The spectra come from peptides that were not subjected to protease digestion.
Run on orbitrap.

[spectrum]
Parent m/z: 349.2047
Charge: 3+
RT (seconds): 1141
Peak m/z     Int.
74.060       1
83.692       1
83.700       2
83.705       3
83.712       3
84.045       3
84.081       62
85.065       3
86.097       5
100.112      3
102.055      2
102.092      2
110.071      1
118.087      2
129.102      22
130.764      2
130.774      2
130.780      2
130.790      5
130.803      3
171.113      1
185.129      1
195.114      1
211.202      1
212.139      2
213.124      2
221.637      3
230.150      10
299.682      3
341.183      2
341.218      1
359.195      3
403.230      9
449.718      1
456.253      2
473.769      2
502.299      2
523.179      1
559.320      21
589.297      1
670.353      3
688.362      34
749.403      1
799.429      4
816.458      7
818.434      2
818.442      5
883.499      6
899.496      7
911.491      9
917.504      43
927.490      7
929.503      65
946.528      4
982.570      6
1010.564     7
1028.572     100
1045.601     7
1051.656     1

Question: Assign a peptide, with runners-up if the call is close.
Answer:
  KTKEGVREV (99%)

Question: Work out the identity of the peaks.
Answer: 74.060 is imm T | 84.045 is imm E-H2O | 84.081 is imm K-NH3 | 102.055 is imm E | 118.087 is y1 | 171.113 is b3-NH3²⁺ | 212.139 is b2-H2O | 213.124 is b2-NH3 | 230.150 is b2 | 341.183 is internal TKE-H2O | 341.218 is b3-NH3 | 359.195 is internal TKE | 403.230 is y3 | 456.253 is b8-NH3²⁺ | 502.299 is y4 | 559.320 is y5 | 670.353 is y6-H2O | 688.362 is y6 | 799.429 is y7-NH3 | 816.458 is y7 | 899.496 is y8-H2O | 911.491 is b8-NH3 | 917.504 is y8 | 1045.601 is precursor

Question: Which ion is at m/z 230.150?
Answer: The m/z 230.150 peak is b2, meaning the first 2 residues (KT), charge 1+.